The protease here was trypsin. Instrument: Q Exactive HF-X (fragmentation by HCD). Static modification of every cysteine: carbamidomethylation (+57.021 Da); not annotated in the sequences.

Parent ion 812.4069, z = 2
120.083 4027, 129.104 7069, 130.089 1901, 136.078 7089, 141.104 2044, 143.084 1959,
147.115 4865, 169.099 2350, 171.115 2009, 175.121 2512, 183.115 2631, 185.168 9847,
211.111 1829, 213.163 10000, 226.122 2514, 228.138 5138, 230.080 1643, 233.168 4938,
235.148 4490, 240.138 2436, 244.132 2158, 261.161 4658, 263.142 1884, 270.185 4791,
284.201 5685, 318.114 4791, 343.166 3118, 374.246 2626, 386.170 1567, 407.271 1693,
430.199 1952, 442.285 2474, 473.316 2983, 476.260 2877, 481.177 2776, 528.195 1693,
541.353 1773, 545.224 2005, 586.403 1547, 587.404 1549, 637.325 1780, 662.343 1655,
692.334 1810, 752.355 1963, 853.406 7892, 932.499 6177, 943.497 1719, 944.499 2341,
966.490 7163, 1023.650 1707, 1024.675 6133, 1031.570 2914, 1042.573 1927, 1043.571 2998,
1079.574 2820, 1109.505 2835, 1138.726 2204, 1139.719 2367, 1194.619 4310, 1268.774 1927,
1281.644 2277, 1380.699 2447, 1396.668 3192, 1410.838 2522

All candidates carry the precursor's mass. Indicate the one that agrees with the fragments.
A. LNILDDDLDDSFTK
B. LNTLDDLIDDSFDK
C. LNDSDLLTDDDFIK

Answer: C
The matched b and y ions number 3 for A, 3 for B and 13 for C.

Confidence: 99%
Labelled peaks: F immonium 120.08, y1-18 129.10, y1-17 130.09, y1 147.12, b2-17 211.11, b2 228.14, b3 343.17, y3 407.27, b4 430.20, b5 545.22, y5 637.33, y6 752.36, y7 853.41, y8 966.49, y9 1079.57, y11 1281.64, y12 1396.67
Probable second peptide in the scan: DKGEYVGIDMDLLR, 2+, precursor 812.42. Ions: y1 175.12, b2 244.13, b6 692.33, y8 932.50, y9 1031.57, y12 1380.70